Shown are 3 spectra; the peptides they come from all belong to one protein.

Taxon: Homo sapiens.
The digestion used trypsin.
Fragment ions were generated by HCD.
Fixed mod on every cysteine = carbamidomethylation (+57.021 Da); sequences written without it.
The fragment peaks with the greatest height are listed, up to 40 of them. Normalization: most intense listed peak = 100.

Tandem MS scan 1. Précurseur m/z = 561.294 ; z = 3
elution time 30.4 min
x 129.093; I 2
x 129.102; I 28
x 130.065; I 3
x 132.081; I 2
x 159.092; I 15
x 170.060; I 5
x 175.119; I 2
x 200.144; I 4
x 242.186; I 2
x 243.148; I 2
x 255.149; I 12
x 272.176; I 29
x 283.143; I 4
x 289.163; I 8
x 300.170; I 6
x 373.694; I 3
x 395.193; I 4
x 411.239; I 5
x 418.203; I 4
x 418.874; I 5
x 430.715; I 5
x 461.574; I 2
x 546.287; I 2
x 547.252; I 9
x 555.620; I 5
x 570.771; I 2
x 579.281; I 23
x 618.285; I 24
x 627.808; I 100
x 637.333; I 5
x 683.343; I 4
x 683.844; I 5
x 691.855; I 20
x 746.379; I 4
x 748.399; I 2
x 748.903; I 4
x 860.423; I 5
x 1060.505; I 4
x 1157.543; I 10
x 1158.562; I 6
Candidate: WLKPPAENKAEENR
P(correct): 99%
Explained peaks: 159.092 (imm(W)); 175.119 (y1); 242.186 (internal LK); 272.176 (a2); 289.163 (y2); 300.170 (b2); 373.694 (y6²⁺); 395.193 (internal PPAE); 411.239 (b3-NH3); 418.203 (y3); 418.874 (y11³⁺); 430.715 (y7²⁺); 461.574 (y12³⁺); 547.252 (y4); 555.620 (prec-NH3³⁺); 570.771 (y10-NH3²⁺); 579.281 (y10²⁺); 618.285 (y5); 627.808 (y11²⁺); 637.333 (internal PPAENK); 683.343 (y12-NH3²⁺); 683.844 (y12-NH3²⁺ isotope); 691.855 (y12²⁺); 746.379 (y6); 748.399 (y13²⁺); 860.423 (y7); 1060.505 (y9); 1157.543 (y10)

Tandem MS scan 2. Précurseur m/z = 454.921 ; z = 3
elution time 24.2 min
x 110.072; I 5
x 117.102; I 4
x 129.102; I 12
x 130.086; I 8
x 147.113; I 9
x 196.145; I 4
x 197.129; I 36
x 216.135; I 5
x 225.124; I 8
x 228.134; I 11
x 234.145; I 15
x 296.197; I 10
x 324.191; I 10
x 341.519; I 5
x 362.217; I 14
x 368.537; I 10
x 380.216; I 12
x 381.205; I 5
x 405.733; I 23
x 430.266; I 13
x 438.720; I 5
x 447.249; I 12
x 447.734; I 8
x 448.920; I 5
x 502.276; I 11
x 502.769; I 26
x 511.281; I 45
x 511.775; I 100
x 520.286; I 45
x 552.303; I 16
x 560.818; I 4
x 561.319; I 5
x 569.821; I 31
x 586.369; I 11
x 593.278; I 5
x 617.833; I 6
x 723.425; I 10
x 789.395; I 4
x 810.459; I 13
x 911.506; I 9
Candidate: [-17.0265]-QLVQTSHRPVSK
P(correct): 99%
Explained peaks: 110.072 (imm(H)); 129.102 (y1-H2O); 130.086 (y1-NH3); 147.113 (y1); 197.129 (a2); 216.135 (y2-H2O); 225.124 (b2); 228.134 (internal VQ); 234.145 (y2); 296.197 (a3); 324.191 (b3); 362.217 (y6²⁺); 380.216 (y10³⁺); 405.733 (y7²⁺); 430.266 (y4); 447.249 (y8-H2O²⁺); 448.920 (prec-H2O³⁺); 511.281 (y9-H2O²⁺); 511.775 (y9-NH3²⁺); 520.286 (y9²⁺); 560.818 (y10-H2O²⁺); 561.319 (y10-H2O²⁺ isotope); 569.821 (y10²⁺); 586.369 (y5); 723.425 (y6); 810.459 (y7); 911.506 (y8)

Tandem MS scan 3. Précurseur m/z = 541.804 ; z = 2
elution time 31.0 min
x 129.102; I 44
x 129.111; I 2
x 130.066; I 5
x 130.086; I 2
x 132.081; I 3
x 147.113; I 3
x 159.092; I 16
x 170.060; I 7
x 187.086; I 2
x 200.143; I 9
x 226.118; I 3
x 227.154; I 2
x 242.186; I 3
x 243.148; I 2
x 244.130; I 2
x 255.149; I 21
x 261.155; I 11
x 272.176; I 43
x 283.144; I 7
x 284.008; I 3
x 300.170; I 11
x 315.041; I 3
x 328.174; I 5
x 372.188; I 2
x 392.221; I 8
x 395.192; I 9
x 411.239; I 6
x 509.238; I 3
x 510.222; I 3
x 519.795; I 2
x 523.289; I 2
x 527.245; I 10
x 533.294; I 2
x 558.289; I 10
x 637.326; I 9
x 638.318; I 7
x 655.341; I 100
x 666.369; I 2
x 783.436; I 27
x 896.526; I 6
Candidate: WLKPPAENK
P(correct): 99%
Explained peaks: 129.102 (y1-H2O); 130.086 (y1-NH3); 147.113 (y1); 159.092 (imm(W)); 242.186 (internal LK); 244.130 (y2-NH3); 261.155 (y2); 272.176 (a2); 300.170 (b2); 328.174 (y6²⁺); 372.188 (y3-H2O); 392.221 (y7²⁺); 395.192 (internal PPAE); 411.239 (b3-NH3); 509.238 (internal PPAEN); 533.294 (prec-NH3²⁺); 558.289 (y5); 637.326 (y6-H2O); 638.318 (y6-NH3); 655.341 (y6); 783.436 (y7); 896.526 (y8)

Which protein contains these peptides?
Tumor necrosis factor receptor superfamily member 19L (RELT, Q969Z4).

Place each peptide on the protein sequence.
QLVQTSHRPVSK (252-263), WLKPPAENK (405-413), WLKPPAENKAEENR (405-418).

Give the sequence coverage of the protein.
6% (26 of 430 residues).